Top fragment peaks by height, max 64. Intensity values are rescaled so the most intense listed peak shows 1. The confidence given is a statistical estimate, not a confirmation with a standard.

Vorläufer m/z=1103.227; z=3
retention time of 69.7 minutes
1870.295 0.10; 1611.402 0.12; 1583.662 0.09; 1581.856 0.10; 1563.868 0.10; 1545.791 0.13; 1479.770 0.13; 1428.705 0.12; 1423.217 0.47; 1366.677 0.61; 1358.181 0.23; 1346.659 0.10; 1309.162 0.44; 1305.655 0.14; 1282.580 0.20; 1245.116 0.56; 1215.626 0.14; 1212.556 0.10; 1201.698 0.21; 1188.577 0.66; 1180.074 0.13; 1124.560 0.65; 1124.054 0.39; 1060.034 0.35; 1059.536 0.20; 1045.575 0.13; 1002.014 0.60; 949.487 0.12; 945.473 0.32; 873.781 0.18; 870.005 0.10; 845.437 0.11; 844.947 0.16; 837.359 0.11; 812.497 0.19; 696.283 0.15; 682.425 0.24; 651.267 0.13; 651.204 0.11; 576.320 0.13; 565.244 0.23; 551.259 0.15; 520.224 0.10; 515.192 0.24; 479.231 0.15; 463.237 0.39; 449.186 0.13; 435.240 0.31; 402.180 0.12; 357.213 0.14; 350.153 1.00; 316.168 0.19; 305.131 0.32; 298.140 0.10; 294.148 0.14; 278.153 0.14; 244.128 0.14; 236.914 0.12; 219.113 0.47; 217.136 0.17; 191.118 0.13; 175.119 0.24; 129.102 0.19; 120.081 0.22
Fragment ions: y1 = 175.12 | y6 = 682.43 | y16^2 = 844.95 | y18^2 = 945.47 | y19^2 = 1002.01 | y20^2 = 1059.54 | y21^2 = 1124.05 | y22^2 = 1188.58 | y23^2 = 1245.12 | y24^2 = 1309.16 | y25^2 = 1366.68 | y26^2 = 1423.22 | y27^2 = 1479.77 | b2 = 219.11 | b3 = 350.15 | b4 = 463.24 | b5 = 576.32 | y22-17^2 = 1180.07 | a2 = 191.12 | a4 = 435.24 | internal-DK = 244.13 | internal-AMI = 316.17 | internal-IDK = 357.21 | Imm-F = 120.08 | y20^2 iso1 = 1060.03 | y21^2 iso1 = 1124.56
Matches:
1. FAMIIDKLEEDINSSMTNSTAASRPPVTLR: fairly confident, 90%
Modified residues: none; Monoisotopic mass: 3306.6588 Da; Species: Homo sapiens; Order not fixed by the main ion series: F1-A2, N13-S14, S15-R24, P25-L29

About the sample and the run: The sample under study is from Homo sapiens. These are HCD spectra.